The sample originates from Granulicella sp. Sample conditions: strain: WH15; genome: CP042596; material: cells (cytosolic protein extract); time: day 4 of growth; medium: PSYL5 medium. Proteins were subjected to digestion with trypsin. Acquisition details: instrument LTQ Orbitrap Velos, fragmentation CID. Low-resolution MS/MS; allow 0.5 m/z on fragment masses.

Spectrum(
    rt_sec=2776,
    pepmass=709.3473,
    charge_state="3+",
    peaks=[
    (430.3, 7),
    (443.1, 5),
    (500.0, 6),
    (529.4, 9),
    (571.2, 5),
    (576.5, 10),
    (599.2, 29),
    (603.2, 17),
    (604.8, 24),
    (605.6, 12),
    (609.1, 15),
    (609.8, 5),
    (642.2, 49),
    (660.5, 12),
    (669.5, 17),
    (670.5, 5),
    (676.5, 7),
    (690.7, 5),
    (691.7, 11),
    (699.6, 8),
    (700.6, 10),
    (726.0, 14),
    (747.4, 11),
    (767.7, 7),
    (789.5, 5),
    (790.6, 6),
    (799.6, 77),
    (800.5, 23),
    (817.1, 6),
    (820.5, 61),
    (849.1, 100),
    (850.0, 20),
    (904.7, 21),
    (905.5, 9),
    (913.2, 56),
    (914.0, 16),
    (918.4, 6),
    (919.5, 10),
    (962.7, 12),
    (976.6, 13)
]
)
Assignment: SDVQVM[+15.9949]IEGPGHIPM[+15.9949]DQIK
Conf.: near certain, 98%
Could also be: nothing close
Modifications: oxidation on M6 and oxidation on M15
Precursor mass error: +0.8 ppm
Explained intensity: 59%
Backbone bonds with an ion: 9 of 18
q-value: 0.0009
Order not shown by the fragments: S1-D2, P10-I13, P14-K19
Fragment assignments: b4 at 430.3; b5 at 529.4; y10^2 at 576.5; y11^2 at 604.8; y16^3 at 609.1; y17^3 at 642.2; y12-18^2 at 660.5; y12^2 at 669.5; b6 at 676.5; b13^2 at 690.7; y13^2 at 726.0; y6 at 747.4; b7 at 789.5; y14^2 at 799.6; y15^2 at 849.1; y16^2 at 913.2; b8 at 918.4; y17^2 at 962.7